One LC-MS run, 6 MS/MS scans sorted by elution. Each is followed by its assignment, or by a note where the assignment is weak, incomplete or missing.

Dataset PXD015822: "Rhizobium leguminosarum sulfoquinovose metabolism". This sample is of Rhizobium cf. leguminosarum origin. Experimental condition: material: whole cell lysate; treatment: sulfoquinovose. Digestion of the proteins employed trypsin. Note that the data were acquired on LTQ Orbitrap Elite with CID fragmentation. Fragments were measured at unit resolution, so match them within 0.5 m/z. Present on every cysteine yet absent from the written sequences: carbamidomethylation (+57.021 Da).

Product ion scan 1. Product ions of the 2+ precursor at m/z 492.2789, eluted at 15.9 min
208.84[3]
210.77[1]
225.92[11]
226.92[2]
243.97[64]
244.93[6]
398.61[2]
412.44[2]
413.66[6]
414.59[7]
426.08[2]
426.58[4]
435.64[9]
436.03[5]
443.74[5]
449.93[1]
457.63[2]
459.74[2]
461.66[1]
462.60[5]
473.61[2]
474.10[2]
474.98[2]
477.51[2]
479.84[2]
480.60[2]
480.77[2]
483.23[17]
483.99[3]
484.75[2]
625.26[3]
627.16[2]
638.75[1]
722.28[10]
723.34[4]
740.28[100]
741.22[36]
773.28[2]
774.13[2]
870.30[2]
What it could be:
* IPAGTGKDPK - 35%
* LPTGAGKDPK - 10%
Interpreted peaks (first sequence): y2 +PK = 243.97; y8 = 773.28; y9++ +P = 435.64; b7 = 625.26; b8 +D = 740.28; y2-H2O = 225.92; y6-H2O = 627.16; b8-H2O = 722.28; precursor-H2O++ = 483.23; b8 M+1 = 741.22

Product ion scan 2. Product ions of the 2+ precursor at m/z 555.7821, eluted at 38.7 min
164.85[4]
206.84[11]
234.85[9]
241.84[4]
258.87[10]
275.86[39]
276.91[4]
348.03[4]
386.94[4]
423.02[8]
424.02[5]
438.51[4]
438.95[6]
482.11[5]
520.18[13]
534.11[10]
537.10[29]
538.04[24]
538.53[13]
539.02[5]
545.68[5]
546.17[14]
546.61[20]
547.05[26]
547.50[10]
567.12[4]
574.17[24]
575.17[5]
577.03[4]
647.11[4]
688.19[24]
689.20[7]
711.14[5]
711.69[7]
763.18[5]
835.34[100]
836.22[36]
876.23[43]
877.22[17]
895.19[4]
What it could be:
* FQFNPTGTAK - 75%
Interpreted peaks: y6 = 574.17; y7 +N = 688.19; y8 +F = 835.34; y9++ +Q = 482.11; b2 +FQ = 275.86; b3 +F = 423.02; b4 +N = 537.10; b2-NH3 = 258.87; b4-NH3 = 520.18; b8-NH3 = 876.23; precursor-H2O++ = 546.61; y6 M+1 = 575.17; y7 M+1 = 689.20; y8 M+1 = 836.22; b8-NH3 M+1 = 877.22

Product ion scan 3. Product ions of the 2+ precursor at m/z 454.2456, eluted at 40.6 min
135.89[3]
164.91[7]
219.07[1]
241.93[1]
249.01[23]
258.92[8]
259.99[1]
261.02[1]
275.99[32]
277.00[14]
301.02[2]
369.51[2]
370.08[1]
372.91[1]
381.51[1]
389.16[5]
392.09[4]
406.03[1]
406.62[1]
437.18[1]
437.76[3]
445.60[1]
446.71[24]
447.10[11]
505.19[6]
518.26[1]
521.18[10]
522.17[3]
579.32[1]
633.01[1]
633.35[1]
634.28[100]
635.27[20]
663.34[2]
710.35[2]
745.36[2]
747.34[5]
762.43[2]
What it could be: no reliable match

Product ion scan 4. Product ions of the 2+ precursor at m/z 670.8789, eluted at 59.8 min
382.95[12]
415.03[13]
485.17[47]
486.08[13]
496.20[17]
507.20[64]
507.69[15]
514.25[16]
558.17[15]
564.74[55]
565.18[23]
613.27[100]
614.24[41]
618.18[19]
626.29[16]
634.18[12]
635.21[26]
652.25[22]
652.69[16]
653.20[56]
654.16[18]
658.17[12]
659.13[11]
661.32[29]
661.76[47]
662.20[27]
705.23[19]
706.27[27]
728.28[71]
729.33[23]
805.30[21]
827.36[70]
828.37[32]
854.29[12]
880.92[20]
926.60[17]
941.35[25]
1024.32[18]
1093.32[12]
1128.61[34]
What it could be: unassigned

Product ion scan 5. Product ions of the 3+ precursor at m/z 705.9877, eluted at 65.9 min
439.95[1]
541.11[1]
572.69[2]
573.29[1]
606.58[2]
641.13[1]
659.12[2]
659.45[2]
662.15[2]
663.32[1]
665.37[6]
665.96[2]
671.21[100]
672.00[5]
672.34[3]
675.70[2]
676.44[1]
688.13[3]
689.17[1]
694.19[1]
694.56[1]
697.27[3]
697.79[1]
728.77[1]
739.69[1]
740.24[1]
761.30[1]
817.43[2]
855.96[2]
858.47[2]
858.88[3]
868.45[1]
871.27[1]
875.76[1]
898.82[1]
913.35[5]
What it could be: not identified

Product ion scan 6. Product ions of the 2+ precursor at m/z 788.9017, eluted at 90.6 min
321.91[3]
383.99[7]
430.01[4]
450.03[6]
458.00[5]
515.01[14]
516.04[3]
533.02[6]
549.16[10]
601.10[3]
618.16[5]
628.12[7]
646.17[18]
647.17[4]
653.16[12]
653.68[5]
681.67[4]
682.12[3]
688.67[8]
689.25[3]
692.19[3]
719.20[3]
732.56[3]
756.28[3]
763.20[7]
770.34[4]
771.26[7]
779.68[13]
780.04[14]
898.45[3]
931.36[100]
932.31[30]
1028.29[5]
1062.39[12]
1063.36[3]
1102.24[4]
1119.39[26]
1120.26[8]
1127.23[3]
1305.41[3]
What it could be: no reliable match